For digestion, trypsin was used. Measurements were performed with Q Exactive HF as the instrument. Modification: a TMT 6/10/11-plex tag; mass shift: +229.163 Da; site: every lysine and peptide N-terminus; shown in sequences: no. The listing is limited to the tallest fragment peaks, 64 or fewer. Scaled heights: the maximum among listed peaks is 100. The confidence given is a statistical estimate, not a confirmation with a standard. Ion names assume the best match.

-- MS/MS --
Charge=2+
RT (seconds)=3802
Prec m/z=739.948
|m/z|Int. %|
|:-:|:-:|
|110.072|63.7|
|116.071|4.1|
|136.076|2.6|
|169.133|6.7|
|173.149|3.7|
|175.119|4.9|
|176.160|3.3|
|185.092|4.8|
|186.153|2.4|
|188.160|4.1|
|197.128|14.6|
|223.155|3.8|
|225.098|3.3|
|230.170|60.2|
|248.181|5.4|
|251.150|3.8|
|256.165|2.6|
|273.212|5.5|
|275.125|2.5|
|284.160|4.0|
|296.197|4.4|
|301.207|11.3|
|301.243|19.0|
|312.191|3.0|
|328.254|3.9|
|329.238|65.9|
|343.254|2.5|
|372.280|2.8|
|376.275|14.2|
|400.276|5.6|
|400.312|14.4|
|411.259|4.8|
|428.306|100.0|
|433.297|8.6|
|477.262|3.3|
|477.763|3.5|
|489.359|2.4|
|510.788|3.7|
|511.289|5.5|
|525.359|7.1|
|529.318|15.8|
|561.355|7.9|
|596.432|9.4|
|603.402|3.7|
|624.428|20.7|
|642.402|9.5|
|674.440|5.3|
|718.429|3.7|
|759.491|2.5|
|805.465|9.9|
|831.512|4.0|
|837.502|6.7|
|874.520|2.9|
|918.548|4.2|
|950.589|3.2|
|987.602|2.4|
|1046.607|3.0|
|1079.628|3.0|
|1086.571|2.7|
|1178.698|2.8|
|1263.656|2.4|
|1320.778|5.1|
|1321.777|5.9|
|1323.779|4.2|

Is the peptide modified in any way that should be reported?
None.

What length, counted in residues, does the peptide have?
Its length is 9 residues.

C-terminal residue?
Lysine (K)

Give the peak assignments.
y1 +K	376.275
y2 +G	433.297
y3 +Q	561.355
y4 +I	674.440
y5 +Y	837.502
y6 +I	950.589
y7 +E	1079.628
y8 +V	1178.698
b1 +A	301.207
b2 +V	400.276
b3 +E	529.318
b4 +I	642.402
b5 +Y	805.465
b6 +I	918.548
b7 +Q	1046.607
a1	273.212
a2	372.280
Imm-Y	136.076
cleaved tag	230.170

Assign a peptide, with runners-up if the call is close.
1. AVEIYIQGK, almost certain, 99%

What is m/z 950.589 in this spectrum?
At m/z 950.589: y6, corresponding to the last 6 residues (IYIQGK), charge 1+.

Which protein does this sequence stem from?
Calcium voltage-gated channel auxiliary subunit alpha2delta 1 (CACNA2D1, A0A3Q2H0H3), residues 797 to 805.

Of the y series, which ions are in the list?
y1, y2, y3, y4, y5, y6, y7 and y8.

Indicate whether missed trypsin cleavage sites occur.
No.